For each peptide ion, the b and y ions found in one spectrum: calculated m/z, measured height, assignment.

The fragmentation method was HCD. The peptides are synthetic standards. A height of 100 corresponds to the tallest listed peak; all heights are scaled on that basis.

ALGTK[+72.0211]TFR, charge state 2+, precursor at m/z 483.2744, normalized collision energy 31
175.119=17 [y1]
185.128=27 [b2]
242.150=12 [b3]
312.179=5 [y4++]
322.187=9 [y2]
343.198=2 [b4]
362.703=6 [y5++]
391.214=4 [y6++]
423.235=14 [y3]
447.756=6 [y7++]
623.351=21 [y4]
724.399=10 [y5]
781.420=100 [y6]
894.504=3 [y7]

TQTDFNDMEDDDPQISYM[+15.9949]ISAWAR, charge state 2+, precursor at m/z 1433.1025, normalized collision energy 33
175.119=89 [y1]
230.114=100 [b2]
331.161=50 [b3]
590.305=69 [y5]
1438.715=66 [y12]

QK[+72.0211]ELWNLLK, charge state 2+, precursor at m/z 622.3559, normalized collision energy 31
147.113=73 [y1]
244.166=6 [y4++]
260.197=42 [y2]
329.182=22 [b2]
373.281=13 [y3]
487.324=40 [y4]
673.403=100 [y5]
786.487=36 [y6]
871.431=12 [b6]
915.530=86 [y7]
1115.646=7 [y8]

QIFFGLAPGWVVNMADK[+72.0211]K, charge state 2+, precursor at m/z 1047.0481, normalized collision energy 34
147.113=17 [y1]
242.150=61 [b2]
347.229=46 [y2]
389.218=42 [b3]
462.256=15 [y3]
533.293=19 [y4]
536.287=12 [b4]
593.308=12 [b5]
664.333=23 [y5]
777.429=5 [b7]
778.376=42 [y6]
877.445=40 [y7]
976.513=18 [y8]
1162.593=8 [y9]
1219.614=17 [y10]
1316.667=100 [y11]
1387.704=25 [y12]
1500.788=4 [y13]
1557.809=10 [y14]
1704.878=5 [y15]